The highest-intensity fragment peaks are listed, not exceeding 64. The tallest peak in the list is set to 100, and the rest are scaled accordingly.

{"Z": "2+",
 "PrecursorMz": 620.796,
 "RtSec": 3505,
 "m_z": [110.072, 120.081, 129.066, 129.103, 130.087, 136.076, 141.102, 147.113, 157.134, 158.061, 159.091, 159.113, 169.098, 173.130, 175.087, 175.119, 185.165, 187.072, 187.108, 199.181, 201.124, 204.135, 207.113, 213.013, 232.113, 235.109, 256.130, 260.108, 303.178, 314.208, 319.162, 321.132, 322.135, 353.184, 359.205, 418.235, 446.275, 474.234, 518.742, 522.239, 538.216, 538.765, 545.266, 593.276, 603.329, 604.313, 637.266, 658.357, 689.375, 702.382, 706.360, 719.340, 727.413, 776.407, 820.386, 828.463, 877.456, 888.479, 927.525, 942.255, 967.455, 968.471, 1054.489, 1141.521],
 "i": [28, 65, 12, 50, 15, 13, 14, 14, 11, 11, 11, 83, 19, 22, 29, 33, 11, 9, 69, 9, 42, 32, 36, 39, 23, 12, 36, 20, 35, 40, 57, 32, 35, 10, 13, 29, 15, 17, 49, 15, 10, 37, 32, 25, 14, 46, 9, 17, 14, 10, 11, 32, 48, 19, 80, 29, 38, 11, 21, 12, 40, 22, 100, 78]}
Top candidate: VSSFTDWVD[+57.0215]K
ID confidence: 0.75
Alternative assignments: another sequence or form (0.25)
Neutral mass: 1239.577 Da
Fragment matches: 147.113 (y1), 319.162 (y2), 418.235 (y3), 604.313 (y4), 719.340 (y5), 820.386 (y6), 967.455 (y7), 1054.489 (y8), 1141.521 (y9), 187.108 (b2), 129.103 (y1-H2O), 130.087 (y1-NH3), 518.742 (y8-H2O²⁺), 169.098 (b2-H2O), 256.130 (b3-H2O), 159.113 (a2), 207.113 (internal-SF-CO), 235.109 (internal-SF), 120.081 (immonium F), 159.091 (immonium W)

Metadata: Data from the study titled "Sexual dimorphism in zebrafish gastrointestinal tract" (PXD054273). The biological source of the sample is Danio rerio. Recorded for this sample: material: gastrointestinal tract. Digestion enzyme: trypsin. The measurements used Q Exactive HF as the mass spectrometer and HCD for fragmentation.